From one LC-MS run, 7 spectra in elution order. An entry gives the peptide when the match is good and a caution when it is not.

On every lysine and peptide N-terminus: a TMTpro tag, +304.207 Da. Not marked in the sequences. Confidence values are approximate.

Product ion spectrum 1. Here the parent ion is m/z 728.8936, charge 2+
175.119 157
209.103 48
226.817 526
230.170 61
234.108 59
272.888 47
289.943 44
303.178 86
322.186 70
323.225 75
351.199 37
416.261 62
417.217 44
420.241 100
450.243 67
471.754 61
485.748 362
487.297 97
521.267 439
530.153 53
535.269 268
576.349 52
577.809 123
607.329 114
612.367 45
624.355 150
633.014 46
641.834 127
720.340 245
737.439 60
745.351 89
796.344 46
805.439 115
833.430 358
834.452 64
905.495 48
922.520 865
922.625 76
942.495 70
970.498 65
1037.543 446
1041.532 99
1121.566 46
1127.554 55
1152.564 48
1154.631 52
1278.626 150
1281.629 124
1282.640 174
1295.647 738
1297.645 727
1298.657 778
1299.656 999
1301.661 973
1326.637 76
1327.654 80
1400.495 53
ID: DDANIHAIQR
Chance of being right: 99%
PTMs: only the fixed ones
Calculated mass: 1455.7755 Da
Neutral mass: 1455.773 Da
Assignments:
y1	175.119
y2	303.178
IHA internal	322.186
y3	416.261
b1	420.241
HAIQ internal	450.243
b6(2+)	485.748
y4	487.297
b7(2+)	521.267
b2	535.269
b8(2+)	577.809
y5-NH3	607.329
y5	624.355
b9(2+)	641.834
b4	720.340
y6	737.439
a5	805.439
b5	833.430
y7-NH3	834.452
y8-NH3	905.495
y8	922.520
a6	942.495
b6	970.498
y9	1037.543
b7	1041.532

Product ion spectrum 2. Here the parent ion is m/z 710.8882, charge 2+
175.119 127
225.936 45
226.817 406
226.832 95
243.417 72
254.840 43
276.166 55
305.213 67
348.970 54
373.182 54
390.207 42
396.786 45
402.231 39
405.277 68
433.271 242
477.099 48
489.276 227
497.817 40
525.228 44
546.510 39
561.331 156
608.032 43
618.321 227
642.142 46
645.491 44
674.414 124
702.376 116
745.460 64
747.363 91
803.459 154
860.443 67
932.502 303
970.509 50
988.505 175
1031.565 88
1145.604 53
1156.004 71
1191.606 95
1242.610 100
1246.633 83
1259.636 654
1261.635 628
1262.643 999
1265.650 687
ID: QQIEEVNTR
Chance of being right: 99%
PTMs: only the fixed ones
Calculated mass: 1419.7642 Da
Neutral mass: 1419.762 Da
Assignments:
y1	175.119
y2	276.166
whole tag	305.213
y3-NH3	373.182
y3	390.207
a1	405.277
b1	433.271
y4	489.276
b2	561.331
y5	618.321
b3	674.414
precursor-NH3(2+)	702.376
y6	747.363
b4	803.459
y7	860.443
b5	932.502
y8	988.505
b6	1031.565
b7	1145.604

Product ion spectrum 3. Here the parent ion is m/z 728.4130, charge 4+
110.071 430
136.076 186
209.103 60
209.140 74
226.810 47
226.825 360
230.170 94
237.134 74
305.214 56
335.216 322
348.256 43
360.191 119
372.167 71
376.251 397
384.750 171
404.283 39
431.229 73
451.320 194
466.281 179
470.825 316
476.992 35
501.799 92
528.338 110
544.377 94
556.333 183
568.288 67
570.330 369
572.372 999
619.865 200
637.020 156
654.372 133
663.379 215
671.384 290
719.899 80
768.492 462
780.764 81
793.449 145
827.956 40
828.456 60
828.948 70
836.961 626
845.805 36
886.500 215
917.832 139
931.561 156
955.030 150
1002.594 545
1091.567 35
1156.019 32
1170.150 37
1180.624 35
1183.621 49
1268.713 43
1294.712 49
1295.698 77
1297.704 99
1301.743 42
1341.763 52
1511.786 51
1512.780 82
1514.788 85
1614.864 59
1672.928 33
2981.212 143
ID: APVPVYAHVSMINGDDGKK
Chance of being right: 99%
PTMs: only the fixed ones
Calculated mass: 2909.6255 Da
Neutral mass: 2909.623 Da
Assignments:
imm(H)	110.071
imm(Y)	136.076
AH internal	209.103
HV-CO internal	209.140
HV internal	237.134
whole tag	305.214
a1	348.256
PVY internal	360.191
YAH internal	372.167
b1	376.251
PVYA internal	431.229
y1	451.320
y3(2+)	470.825
y4(2+)	528.338
a3	544.377
PVYAH internal	568.288
b8(2+)	570.330
b3	572.372
b9(2+)	619.865
y12(3+)	637.020
b10-H2O(2+)	654.372
b10(2+)	663.379
y7(2+)	671.384
b11-H2O(2+)	719.899
b5	768.492
y9(2+)	793.449
y10-H2O(2+)	827.956
y10-NH3(2+)	828.456
y10(2+)	836.961
y18(3+)	845.805
y11(2+)	886.500
b6	931.561
y12(2+)	955.030
b7	1002.594
y16(2+)	1170.150
y7	1341.763
y10	1672.928

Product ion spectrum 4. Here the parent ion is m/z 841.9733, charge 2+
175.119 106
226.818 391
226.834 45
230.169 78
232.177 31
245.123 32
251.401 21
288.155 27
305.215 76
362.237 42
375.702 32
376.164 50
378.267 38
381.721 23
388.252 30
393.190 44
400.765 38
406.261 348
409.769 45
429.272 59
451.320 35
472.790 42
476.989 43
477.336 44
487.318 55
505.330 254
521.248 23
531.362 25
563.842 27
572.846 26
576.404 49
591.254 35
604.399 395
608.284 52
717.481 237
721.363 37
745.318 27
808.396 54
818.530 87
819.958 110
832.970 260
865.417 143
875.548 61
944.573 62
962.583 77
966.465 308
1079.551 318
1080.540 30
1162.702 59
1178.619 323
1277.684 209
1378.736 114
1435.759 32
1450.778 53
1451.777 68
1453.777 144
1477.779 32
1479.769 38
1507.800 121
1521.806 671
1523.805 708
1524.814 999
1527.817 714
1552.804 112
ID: TVVLTGSLSQMSR
Chance of being right: 99%
PTMs: only the fixed ones
Calculated mass: 1681.9357 Da
Neutral mass: 1681.932 Da
Assignments:
y1	175.119
y2-NH3	245.123
SLS internal	288.155
whole tag	305.215
y3-NH3	376.164
a1	378.267
y3	393.190
b1	406.261
a2	477.336
b2-H2O	487.318
b2	505.330
y4	521.248
a3	576.404
y5-NH3	591.254
b3	604.399
y5	608.284
b4	717.481
y6	721.363
y7	808.396
b5	818.530
precursor-H2O(2+)	832.970
y8	865.417
b6	875.548
b7-H2O	944.573
b7	962.583
y9	966.465
y10	1079.551
b9	1162.702
y11	1178.619
y12	1277.684

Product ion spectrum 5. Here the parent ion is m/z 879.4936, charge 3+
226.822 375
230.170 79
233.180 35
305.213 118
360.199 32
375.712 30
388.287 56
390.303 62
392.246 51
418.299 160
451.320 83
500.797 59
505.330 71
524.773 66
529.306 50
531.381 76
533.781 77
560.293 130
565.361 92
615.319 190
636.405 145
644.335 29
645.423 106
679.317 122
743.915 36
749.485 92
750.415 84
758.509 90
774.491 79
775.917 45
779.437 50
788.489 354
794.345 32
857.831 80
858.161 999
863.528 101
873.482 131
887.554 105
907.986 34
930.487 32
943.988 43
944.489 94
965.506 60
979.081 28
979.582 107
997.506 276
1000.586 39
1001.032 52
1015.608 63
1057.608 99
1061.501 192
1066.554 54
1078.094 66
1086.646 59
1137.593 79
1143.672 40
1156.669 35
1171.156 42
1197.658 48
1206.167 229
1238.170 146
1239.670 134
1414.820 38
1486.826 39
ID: LLNLEQAGKPVADAASM[Oxidation]QR
Chance of being right: 99%
PTMs: oxidation on M17
Calculated mass: 2635.4613 Da
Neutral mass: 2635.459 Da
Assignments:
whole tag	305.213
a1	390.303
b1	418.299
b2	531.381
y6-CH4SO	615.319
b3	645.423
y6	679.317
y12-CH4SO(2+)	743.915
b4	758.509
y12(2+)	775.917
b9(2+)	788.489
y7	794.345
precursor-CH4SO(3+)	858.161
precursor-H2O(3+)	873.482
b5	887.554
b13(2+)	979.582
y10-CH4SO	997.506
b6	1015.608
y10	1061.501
b7	1086.646
b8	1143.672
y12-CH4SO	1486.826

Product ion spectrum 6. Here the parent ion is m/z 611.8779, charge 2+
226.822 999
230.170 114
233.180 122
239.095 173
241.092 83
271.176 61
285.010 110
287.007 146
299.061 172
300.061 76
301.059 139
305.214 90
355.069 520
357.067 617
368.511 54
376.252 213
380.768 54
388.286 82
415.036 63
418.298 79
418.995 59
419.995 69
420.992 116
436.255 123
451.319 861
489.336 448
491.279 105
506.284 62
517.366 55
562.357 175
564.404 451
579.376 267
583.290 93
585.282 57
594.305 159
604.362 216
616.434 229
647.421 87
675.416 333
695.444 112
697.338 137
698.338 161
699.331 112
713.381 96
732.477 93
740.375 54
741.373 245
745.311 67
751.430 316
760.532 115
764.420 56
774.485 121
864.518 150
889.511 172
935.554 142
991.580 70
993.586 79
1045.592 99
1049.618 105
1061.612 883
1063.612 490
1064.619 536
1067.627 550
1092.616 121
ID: GEIFLALR
Chance of being right: 90%
PTMs: only the fixed ones
Calculated mass: 1221.7406 Da
Neutral mass: 1221.741 Da
Assignments:
y2-NH3	271.176
whole tag	305.214
b2	491.279
b3	604.362
y6	732.477
b4	751.430
b5	864.518
b6	935.554

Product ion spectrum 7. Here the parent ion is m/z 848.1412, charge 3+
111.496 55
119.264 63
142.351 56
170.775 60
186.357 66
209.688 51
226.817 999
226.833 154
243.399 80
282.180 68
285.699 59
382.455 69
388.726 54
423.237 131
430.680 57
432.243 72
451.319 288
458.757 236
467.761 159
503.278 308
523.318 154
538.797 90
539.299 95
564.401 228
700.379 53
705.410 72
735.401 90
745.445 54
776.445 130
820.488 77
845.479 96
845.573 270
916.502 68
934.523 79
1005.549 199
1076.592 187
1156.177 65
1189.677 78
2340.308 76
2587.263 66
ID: ITDAASAAALMTEM[Oxidation]PAIIK
Chance of being right: 55%
Also possible: ITDAASAAALM[Oxidation]TEMPAIIK (40%)
The peaks do not settle the modification site.
Neutral mass: 2541.402 Da
Assignments, assuming the first:
PAI internal	282.180
y1	451.319
y2	564.401
b4	705.410
b5	776.445
b6-H2O	845.479
y5	845.573
b7-H2O	916.502
b7	934.523
b8	1005.549
b9	1076.592
b10	1189.677

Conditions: Digestion was done with trypsin. Instrument: Orbitrap Fusion Lumos.